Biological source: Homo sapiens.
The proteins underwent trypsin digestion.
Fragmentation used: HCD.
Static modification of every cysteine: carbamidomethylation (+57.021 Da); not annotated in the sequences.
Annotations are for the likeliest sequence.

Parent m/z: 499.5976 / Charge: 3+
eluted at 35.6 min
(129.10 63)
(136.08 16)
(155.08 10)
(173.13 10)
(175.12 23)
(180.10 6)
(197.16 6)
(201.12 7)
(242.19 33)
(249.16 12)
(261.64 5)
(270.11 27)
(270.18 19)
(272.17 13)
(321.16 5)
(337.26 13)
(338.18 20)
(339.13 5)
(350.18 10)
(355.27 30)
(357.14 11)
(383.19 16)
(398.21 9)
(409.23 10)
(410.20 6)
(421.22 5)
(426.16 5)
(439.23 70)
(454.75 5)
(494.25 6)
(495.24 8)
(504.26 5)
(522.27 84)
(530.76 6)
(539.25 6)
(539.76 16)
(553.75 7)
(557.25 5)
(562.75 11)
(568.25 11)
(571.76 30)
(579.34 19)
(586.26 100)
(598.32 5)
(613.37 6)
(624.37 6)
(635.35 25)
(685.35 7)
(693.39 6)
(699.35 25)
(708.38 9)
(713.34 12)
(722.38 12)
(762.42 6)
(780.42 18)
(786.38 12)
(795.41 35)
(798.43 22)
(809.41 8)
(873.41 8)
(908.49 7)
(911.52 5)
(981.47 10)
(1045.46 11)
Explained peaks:
- 175.12: y1 +R
- 338.18: y2 +Y
- 439.23: y3 +T
- 586.26: y4 +M(+15.99)
- 699.35: y5 +L
- 350.18: y5(2+)
- 786.38: y6 +S
- 873.41: y7 +S
- 1045.46: y9 +GD
- 571.76: y10(2+) +P
- 242.19: b2 +LK
- 355.27: b3 +L
- 624.37: b6 +PGD
- 798.43: b8 +SS
- 911.52: b9 +L
- 321.16: y2-17
- 421.22: y3-18
- 522.27: y4-64
- 568.25: y4-18
- 635.35: y5-64
- 722.38: y6-64
- 809.41: y7-64
- 981.47: y9-64
- 539.76: y10-64(2+)
- 562.75: y10-18(2+)
- 337.26: b3-18
- 693.39: b7-18
- 780.42: b8-18
- 155.08: int(PG)
- 173.13: int(SL-28)
- 201.12: int(SL)
- 270.11: int(PGD)
- 357.14: int(PGDS)
- 383.19: int(LPGD)
- 557.25: int(PGDSSL)
- 136.08: immonium Y
Candidate: LKLPGDSSLM(+15.99)TYR
Probability: 0.98
Other candidates: none in contention
Modifications: oxidation on M10
Elemental formula: C65H109N17O21S
Error: +0.3 ppm
Share of listed intensity explained: 70%
Bonds covered: 10 of 12
Taxon: Homo sapiens
Neutral mass: 1495.771 Da
Residues whose order the peaks leave open: L1-K2, G5-D6